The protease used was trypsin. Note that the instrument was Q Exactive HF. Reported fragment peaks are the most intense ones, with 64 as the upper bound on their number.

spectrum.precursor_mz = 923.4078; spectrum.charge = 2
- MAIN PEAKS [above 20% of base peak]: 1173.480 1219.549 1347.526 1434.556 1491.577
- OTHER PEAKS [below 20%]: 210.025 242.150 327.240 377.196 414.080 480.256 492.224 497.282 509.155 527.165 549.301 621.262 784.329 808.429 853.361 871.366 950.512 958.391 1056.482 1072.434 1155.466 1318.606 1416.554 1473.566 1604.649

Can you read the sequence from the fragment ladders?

The 2+ precursor at m/z 923.4078 corresponds to a neutral mass of 1844.801 Da.

Here is the y series, read from the C-terminus and starting from water plus a proton (19.018):
y? 377.196: +358.178 = residues left unassigned
y? 492.224: +115.028 = D
y? 621.262: +129.038 = E
y? 784.329: +163.067 = Y
y? 871.366: +87.037 = S
y? 958.391: +87.025 = S
y? 1072.434: +114.043 = N
y? 1173.480: +101.046 = T
y? 1347.526: +174.046 = tentatively S + S
y? 1434.556: +87.030 = S
y? 1491.577: +57.021 = G
y? 1604.649: +113.072 = L/I
MH+ minus the last y ion: 241.16 = maybe K + L/I, or L/I + Q; order not shown

Combined: <gap 241.16>LGS<gap 174.046>TNSSYED<gap 358.178>. These steps give only the mass of each gap. Leu and Ile weigh the same, so both are written L.

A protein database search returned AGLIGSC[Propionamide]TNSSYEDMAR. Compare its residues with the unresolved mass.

Gap 241.16 -> AGL (241.143)
Gap 174.046 -> C[Propionamide] (174.046)
Gap 358.178 -> MAR (358.179)
Its calculated mass is 1844.803 Da, and the precursor gives 1844.801.

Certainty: probable, 90%
Interpreted peaks: y3 377.196, y4 492.224, y5 621.262, y6 784.329, y7 871.366, y8 958.391, y9 1072.434, y10 1173.480, y11 1347.526, y12 1434.556, y13 1491.577, y14 1604.649, b3 242.150, y10-H2O 1155.466, y12-H2O 1416.554, y13-H2O 1473.566